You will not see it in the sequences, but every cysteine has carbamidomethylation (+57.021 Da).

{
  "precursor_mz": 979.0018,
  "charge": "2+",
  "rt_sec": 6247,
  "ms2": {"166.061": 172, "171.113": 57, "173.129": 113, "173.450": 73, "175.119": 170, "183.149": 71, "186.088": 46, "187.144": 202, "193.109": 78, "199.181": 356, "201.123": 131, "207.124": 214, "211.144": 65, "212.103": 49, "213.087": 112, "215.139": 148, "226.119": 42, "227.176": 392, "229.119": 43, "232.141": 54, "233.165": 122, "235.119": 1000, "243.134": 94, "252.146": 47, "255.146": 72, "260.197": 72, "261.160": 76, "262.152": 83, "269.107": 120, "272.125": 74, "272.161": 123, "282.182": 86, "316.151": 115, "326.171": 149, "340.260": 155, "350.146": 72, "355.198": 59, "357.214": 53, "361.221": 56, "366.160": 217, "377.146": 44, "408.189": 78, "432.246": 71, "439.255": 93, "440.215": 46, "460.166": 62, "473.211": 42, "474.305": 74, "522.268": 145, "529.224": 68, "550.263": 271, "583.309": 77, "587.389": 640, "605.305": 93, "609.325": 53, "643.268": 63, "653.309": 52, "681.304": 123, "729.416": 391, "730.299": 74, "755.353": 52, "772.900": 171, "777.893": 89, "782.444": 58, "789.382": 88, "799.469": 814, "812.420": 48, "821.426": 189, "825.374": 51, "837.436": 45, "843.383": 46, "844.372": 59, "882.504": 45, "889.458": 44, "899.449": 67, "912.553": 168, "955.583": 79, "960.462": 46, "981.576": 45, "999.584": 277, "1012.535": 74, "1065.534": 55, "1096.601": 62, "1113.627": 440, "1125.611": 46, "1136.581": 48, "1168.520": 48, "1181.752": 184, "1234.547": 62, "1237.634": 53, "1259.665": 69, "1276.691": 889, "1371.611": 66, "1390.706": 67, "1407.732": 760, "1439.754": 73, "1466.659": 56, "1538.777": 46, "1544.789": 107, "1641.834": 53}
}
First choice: SLDPHMYNSIPDLLVSR, probability 0.99
Modified residues: none
Monoisotopic mass: 1955.9775 Da
Matched intensity: 69%
From protein: ABC transporter, substrate-binding protein, family 5 (HMPREF0397_0075, D5RA40)
Protein positions: 41-57
Precursor neutral mass: 1955.989 Da
Marked peaks: 175.119 (y1), 262.152 (y2), 361.221 (y3), 474.305 (y4), 587.389 (y5), 799.469 (y7), 912.553 (y8), 999.584 (y9), 1113.627 (y10), 1276.691 (y11), 1407.732 (y12), 1544.789 (y13), 772.900 (y13^2), 1641.834 (y14), 821.426 (y14^2), 201.123 (b2), 316.151 (b3), 550.263 (b5), 681.304 (b6), 844.372 (b7), 782.444 (y7-17), 981.576 (y9-18), 1096.601 (y10-17), 1259.665 (y11-17), 1390.706 (y12-17), 812.420 (y14-18^2), 1466.659 (b13-17), 173.129 (a2), 522.268 (a5), 653.309 (a6), 183.149 (internal IP-28), 199.181 (internal LL-28), 207.124 (internal PH-28), 211.144 (internal IP), 213.087 (internal DP), 227.176 (internal LL), 229.119 (internal LD), 235.119 (internal PH), 269.107 (internal HM), 326.171 (internal LDP), 350.146 (internal DPH), 366.160 (internal PHM), 439.255 (internal IPDL), 529.224 (internal PHMY), 643.268 (internal PHMYN), 730.299 (internal PHMYNS)

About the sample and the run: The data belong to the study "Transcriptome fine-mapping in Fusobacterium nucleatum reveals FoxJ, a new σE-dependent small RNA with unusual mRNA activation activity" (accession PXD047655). Sampled organism(s): Fusobacterium nucleatum subsp. nucleatum ATCC 23726. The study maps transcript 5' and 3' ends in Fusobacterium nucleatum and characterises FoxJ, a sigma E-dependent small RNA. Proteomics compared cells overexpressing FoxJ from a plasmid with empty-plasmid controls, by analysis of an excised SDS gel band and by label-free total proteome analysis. Conditions of this sample: strain: ATCC 23726; material: cells; genome: NZ_CP028109.1. The peptides result from digestion with trypsin. Data were collected with HCD fragmentation on Orbitrap Fusion.